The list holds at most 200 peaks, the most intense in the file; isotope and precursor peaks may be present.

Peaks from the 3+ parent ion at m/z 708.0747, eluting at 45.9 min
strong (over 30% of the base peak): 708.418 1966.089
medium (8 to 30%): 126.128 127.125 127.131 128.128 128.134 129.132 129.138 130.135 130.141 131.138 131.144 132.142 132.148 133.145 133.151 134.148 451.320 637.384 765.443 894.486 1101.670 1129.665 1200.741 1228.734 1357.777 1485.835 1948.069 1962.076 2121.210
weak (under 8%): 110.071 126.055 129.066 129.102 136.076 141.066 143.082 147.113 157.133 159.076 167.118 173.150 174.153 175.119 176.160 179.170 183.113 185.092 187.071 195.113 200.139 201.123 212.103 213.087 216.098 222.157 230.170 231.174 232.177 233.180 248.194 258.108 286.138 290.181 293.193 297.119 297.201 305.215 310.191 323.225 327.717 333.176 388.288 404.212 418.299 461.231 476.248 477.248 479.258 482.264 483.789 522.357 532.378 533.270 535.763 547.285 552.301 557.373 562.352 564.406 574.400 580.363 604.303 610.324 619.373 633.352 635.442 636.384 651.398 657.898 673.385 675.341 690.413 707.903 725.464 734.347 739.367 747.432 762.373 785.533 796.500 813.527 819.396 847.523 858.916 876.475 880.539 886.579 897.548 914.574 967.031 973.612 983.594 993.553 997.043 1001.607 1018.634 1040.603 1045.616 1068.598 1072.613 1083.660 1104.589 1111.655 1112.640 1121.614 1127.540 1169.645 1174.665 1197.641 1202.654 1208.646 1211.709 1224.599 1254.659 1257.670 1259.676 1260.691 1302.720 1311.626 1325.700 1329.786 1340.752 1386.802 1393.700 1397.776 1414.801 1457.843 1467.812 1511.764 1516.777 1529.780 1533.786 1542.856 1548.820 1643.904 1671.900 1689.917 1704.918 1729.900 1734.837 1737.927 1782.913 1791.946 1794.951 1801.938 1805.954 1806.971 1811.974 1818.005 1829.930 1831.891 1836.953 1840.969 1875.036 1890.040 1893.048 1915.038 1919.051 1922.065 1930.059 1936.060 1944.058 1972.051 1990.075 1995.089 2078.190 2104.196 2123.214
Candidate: [TMTpro]-LRPAATSQVEGAGEK[TMTpro]
Certainty: firm, 99%
Modifications: a TMTpro tag on the N-terminus and a TMTpro tag on K15
Formula: C79[13C]14H158N22[15N]4O29
Error: -0.8 ppm
Intensity explained: 56%
Backbone bonds with an ion: 12 of 14
Protein match: Zinc finger protein 512 (Zfp512, A0A8I6A0X6)
Protein positions: 83-97
Stretches of unproven order: P3-A5
Assigned peaks:
reporter ion: 126.128
reporter ion: 127.125
reporter ion: 127.131
reporter ion: 128.128
reporter ion: 128.134
reporter ion: 129.132
reporter ion: 129.138
reporter ion: 130.135
reporter ion: 130.141
reporter ion: 131.138
reporter ion: 131.144
reporter ion: 132.142
reporter ion: 132.148
reporter ion: 133.145
reporter ion: 133.151
reporter ion: 134.148
int(EGA): 258.108
int(VEG): 286.138
tag ion: 305.215
y3-H2O++: 310.191
b3-NH3++: 327.717
b1: 418.299
y1: 451.320
y8-H2O++: 552.301
b2-NH3: 557.373
y2-H2O: 562.352
b2: 574.400
y2: 580.363
y3-H2O: 619.373
y3: 637.384
y4-H2O: 690.413
b4-NH3: 725.464
y5-H2O: 747.432
y5: 765.443
a5: 785.533
b5-NH3: 796.500
b5: 813.527
y6-H2O: 876.475
a6: 886.579
y6: 894.486
b6-NH3: 897.548
b6: 914.574
a7: 973.612
b7-H2O: 983.594
y7: 993.553
b7: 1001.607
a8: 1101.670
y8-NH3: 1104.589
b8-H2O: 1111.655
b8-NH3: 1112.640
y8: 1121.614
b8: 1129.665
a9: 1200.741
y9: 1208.646
b9-NH3: 1211.709
b9: 1228.734
a10: 1329.786
b10-NH3: 1340.752
b10: 1357.777
a11: 1386.802
b11-NH3: 1397.776
b11: 1414.801
a12: 1457.843
b12-H2O: 1467.812
b12: 1485.835
b13: 1542.856
y13: 1548.820
a14: 1643.904
b14: 1671.900
y14: 1704.918

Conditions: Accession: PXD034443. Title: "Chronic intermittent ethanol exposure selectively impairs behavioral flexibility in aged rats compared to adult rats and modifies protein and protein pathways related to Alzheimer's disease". The sample analysed here came from Rattus norvegicus. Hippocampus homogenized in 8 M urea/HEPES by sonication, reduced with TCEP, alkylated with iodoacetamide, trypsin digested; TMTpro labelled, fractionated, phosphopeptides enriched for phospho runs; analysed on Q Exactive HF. The sample: material: hippocampus; time: young adult (8 weeks old at start); tmt mix: ethanol gavage and water gavage rats; fraction: 3. The proteins underwent trypsin digestion. The instrument used was Q Exactive HF.